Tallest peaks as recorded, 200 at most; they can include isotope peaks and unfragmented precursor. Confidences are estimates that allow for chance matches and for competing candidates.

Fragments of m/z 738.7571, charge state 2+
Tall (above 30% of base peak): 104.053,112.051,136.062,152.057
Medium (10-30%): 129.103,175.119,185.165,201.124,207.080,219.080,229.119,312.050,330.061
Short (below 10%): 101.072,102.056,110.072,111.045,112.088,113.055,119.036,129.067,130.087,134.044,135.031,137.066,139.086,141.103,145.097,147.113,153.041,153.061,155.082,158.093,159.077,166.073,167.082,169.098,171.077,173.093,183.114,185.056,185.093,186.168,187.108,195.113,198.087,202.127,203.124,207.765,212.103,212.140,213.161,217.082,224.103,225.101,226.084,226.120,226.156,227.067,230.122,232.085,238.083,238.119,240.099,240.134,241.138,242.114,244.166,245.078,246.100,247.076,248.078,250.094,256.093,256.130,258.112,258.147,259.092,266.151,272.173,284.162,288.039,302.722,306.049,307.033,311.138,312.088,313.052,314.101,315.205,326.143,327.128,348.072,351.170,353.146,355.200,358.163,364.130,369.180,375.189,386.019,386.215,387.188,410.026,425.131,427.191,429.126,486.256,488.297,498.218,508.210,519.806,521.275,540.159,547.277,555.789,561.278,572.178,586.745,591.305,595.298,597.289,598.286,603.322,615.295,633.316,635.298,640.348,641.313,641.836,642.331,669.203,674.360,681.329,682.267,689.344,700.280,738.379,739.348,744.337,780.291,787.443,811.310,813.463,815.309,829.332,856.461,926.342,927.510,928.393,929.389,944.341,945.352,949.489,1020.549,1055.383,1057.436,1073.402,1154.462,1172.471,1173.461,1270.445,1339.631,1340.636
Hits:
1. VEEKEES[Phospho]DEDMG (medium, 80%)
Measured neutral mass: 1475.500 Da
Matched peaks: immonium E at 102.06; immonium M at 104.05; a2 at 201.12; a2 M+1 at 202.13; y2 at 207.08; b2 at 229.12; b2 M+1 at 230.12; b3 at 358.16; b4 at 486.26; b10-H3PO4++ at 586.75; b5-H2O at 597.29; b5 at 615.30; b6 at 744.34; b8-H3PO4 at 928.39; b8-H3PO4 M+1 at 929.39; b9-H3PO4 at 1057.44; b10-H3PO4 at 1172.47; b10 at 1270.45

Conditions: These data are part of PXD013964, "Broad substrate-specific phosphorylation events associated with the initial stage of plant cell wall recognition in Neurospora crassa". The sample comes from Neurospora crassa. Recorded for this sample: strain: FGSC 2489; genotype: wild type; medium: Vogel's salts, pre-grown on 2% sucrose; treatment: cellobiose; dose: 0.5%; time: 2 minute; extract: IMAC phosphopeptide enrichment. Peptides were generated by digestion with trypsin. MS/MS acquired on Q Exactive.